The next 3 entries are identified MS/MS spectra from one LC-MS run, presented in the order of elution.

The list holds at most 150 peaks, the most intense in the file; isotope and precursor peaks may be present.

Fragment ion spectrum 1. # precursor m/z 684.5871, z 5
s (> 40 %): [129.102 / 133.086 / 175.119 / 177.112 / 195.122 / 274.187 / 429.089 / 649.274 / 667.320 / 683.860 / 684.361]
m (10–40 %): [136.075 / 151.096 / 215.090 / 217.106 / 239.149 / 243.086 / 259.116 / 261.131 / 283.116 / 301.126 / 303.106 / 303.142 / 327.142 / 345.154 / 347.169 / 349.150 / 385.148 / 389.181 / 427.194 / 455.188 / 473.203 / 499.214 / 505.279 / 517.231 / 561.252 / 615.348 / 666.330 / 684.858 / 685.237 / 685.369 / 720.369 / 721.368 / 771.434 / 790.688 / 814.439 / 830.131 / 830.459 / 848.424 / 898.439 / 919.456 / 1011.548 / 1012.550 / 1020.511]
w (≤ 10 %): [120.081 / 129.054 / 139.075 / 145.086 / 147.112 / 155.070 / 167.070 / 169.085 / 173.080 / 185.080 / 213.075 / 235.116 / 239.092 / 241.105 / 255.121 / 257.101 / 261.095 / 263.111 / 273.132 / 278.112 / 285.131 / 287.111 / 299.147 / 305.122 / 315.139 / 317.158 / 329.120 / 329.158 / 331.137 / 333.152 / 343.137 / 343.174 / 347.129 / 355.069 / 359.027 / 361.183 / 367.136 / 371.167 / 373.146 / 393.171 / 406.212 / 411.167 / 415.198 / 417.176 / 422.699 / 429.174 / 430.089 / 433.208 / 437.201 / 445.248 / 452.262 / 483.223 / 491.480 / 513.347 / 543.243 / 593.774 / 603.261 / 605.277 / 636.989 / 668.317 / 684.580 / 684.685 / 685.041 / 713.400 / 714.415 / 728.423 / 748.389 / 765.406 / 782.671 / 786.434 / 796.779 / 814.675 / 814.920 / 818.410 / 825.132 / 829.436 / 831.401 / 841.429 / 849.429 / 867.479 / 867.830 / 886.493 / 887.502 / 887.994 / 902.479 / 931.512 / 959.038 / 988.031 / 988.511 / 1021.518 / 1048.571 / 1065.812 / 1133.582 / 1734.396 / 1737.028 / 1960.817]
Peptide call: MKGMKELLVATKINSSAIKLQLTAQSQVQMK selected as M+1 (high)
Intensity explained: 13%
Protein match: Menin (MEN1, O00255)
Species: Homo sapiens
Fragment ions: 147.112 y1, 406.212 y3, 505.279 y4, 720.369 y6, 848.424 y7, 919.456 y8, 1020.511 y9, 1133.582 y10, 887.502 y16^2+, 988.031 y18^2+, 796.779 y22^3+, 317.158 b3, 931.512 b8, 129.102 y1-H2O, 389.181 y3-NH3, 831.401 y7-NH3, 299.147 b3-H2O, 814.439 b15-NH3^2+, 721.368 y6 isotope, 849.429 y7 isotope, 1021.518 y9 isotope

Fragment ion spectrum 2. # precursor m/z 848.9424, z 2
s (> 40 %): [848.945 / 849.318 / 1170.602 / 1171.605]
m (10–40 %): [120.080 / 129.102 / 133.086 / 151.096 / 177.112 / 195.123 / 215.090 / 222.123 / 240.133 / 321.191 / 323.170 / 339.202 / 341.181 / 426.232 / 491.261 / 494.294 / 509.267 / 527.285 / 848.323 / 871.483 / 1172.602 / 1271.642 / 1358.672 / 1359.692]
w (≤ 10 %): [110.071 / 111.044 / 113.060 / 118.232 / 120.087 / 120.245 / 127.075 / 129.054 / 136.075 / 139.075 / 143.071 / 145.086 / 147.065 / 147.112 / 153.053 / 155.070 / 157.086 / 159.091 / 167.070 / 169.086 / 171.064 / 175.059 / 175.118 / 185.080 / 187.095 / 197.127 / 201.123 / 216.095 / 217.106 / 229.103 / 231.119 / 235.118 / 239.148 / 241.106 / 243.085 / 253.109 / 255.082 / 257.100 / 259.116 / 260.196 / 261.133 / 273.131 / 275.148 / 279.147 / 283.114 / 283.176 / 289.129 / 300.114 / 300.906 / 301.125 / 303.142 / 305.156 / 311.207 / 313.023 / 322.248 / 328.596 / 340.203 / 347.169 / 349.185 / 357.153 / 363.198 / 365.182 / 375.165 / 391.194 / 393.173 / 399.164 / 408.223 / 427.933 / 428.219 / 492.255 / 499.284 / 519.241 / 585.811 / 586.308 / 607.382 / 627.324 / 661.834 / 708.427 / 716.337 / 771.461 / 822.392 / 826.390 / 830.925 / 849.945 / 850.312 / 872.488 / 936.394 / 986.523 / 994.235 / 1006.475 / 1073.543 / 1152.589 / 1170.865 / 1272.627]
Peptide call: [-17.0265]-QKVSTPSDYTLSFLK (very high)
Intensity explained: 51%
Protein match: Menin (MEN1, O00255)
Species: Homo sapiens
Fragment ions: 147.112 y1, 260.196 y2, 494.294 y4, 607.382 y5, 708.427 y6, 871.483 y7, 986.523 y8, 1073.543 y9, 1170.602 y10, 585.811 y10^2+, 1271.642 y11, 1358.672 y12, 240.133 b2, 339.202 b3, 426.232 b4, 527.285 b5, 826.390 b8, 129.102 y1-H2O, 1152.589 y10-H2O, 627.324 y11-H2O^2+, 222.123 b2-H2O, 321.191 b3-H2O, 408.223 b4-H2O, 509.267 b5-H2O, 311.207 a3, 499.284 a5, 848.945 prec^2+, 201.123 int LS, 120.080 imm. F, 136.075 imm. Y, 340.203 b3 isotope, 586.308 y10^2+ isotope, 872.488 y7 isotope, 1171.605 y10 isotope, 1172.602 y10 2nd isotope

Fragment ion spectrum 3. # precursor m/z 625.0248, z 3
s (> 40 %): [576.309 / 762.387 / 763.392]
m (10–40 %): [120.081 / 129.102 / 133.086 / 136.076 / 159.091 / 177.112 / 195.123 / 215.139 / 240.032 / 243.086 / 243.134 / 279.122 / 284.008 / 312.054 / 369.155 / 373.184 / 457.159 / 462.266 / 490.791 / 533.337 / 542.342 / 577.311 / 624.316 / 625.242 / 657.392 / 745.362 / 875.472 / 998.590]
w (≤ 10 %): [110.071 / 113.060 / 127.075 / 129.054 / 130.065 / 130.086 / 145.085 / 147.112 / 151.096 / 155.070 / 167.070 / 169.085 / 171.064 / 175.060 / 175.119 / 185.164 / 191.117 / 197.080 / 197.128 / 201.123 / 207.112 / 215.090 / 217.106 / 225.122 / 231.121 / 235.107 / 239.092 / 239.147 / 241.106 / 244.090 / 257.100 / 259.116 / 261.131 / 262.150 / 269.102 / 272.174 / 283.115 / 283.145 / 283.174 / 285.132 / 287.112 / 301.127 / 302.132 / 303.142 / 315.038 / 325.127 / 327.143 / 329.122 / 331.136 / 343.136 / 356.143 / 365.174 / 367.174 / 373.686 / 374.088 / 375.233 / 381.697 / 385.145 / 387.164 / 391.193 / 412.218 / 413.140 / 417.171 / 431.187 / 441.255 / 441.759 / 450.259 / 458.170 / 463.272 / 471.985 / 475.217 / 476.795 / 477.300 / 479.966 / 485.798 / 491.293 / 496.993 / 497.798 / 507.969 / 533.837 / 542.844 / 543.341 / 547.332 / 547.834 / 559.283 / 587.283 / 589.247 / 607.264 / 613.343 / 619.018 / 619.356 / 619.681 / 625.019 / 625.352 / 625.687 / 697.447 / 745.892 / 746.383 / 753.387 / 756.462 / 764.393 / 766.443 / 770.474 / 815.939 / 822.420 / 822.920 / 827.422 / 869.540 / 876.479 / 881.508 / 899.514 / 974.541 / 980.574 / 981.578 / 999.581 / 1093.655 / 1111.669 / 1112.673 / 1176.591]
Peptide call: ELVKKVSDVIWNSLSR (very high)
Intensity explained: 44%
Protein match: Menin (MEN1, O00255)
Species: Homo sapiens
Fragment ions: 175.119 y1, 262.150 y2, 375.233 y3, 462.266 y4, 576.309 y5, 762.387 y6, 381.697 y6^2+, 875.472 y7, 974.541 y8, 1176.591 y10, 243.134 b2, 899.514 b8, 450.259 b8^2+, 998.590 b9, 1111.669 b10, 559.283 y5-NH3, 745.362 y6-NH3, 373.184 y6-NH3^2+, 225.122 b2-H2O, 881.508 b8-H2O, 441.255 b8-H2O^2+, 980.574 b9-H2O, 490.791 b9-H2O^2+, 1093.655 b10-H2O, 547.332 b10-H2O^2+, 215.139 a2, 619.018 prec-H2O^3+, 625.019 prec^3+, 201.123 int SL, 301.127 int WN, 302.132 int VSD, 159.091 imm. W, 373.686 y6-NH3^2+ isotope, 441.759 b8-H2O^2+ isotope, 463.272 y4 isotope, 491.293 b9-H2O^2+ isotope, 547.834 b10-H2O^2+ isotope, 577.311 y5 isotope, 625.352 prec^3+ isotope, 625.687 prec^3+ 2nd isotope, 763.392 y6 isotope, 764.393 y6 2nd isotope, 876.479 y7 isotope, 981.578 b9-H2O isotope, 1112.673 b10 isotope

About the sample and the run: The sample was taken from Homo sapiens. Protein digestion was performed with trypsin. The fragmentation method was HCD.